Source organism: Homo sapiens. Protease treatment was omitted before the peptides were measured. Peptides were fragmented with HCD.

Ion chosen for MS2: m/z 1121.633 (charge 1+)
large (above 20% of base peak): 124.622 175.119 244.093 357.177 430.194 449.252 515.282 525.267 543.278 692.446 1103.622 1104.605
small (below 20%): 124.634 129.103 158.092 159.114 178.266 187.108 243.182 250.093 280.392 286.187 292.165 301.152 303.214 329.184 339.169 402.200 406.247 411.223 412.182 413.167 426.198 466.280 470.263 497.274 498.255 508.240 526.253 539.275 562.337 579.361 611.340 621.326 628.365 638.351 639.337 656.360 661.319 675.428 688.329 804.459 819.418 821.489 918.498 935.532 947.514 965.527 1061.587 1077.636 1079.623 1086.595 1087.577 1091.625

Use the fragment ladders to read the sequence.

The precursor ion (m/z 1121.633, charge 1+) has a neutral mass of 1120.626 Da.

y ladder, starting at 19.018 for water plus a proton, read from the C-terminus:
y1 175.119: +156.101 = R
y2 303.214: +128.095 = K
y3 466.280: +163.066 = Y
y4 579.361: +113.081 = L/I
y5 692.446: +113.085 = L/I
y6 821.489: +129.043 = E
y7 935.532: +114.043 = N
Step from the last y ion to MH+: 186.10 = a gap (could be S + V, in either order)

b series, read from the N-terminus, beginning at a proton (1.007):
b2 187.108: +186.101 = a gap (could be S + V, in either order)
b3 301.152: +114.044 = N
b4 430.194: +129.042 = E
b5 543.278: +113.084 = L/I
b6 656.360: +113.082 = L/I
b7 819.418: +163.058 = Y
b8 947.514: +128.096 = K
From the end of the b ladder to the whole peptide (MH+, less water): 156.11 = R

From these steps alone: <gap 186.101>NELLYKR. Any L could be I.

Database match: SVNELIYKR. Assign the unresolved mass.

186.101 = SV (calculated 186.100)
Total: 1120.624 Da calculated, 1120.626 Da from the precursor.

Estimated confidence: very strong
Identified fragments:
parent-NH3: 1104.605
y1: 175.119
b4: 430.194
y5: 692.446
b5: 543.278
internal-NEL: 357.177
internal-NE: 244.093
b5-H2O: 525.267
a5: 515.282
parent-H2O: 1103.622
b6: 656.360
internal-YK: 292.165
y4-NH3: 562.337
b3: 301.152
y3: 466.280
b6-H2O: 638.351
y7-NH3: 918.498
y2: 303.214
b4-H2O: 412.182
b5-NH3: 526.253
y4: 579.361
a4: 402.200
y6: 821.489
internal-NELI: 470.263
b4-NH3: 413.167
b7: 819.418
a6: 628.365
y7: 935.532
b6-NH3: 639.337
b2: 187.108
y6-NH3: 804.459
a2: 159.114
internal-NEL-H2O: 339.169
b8: 947.514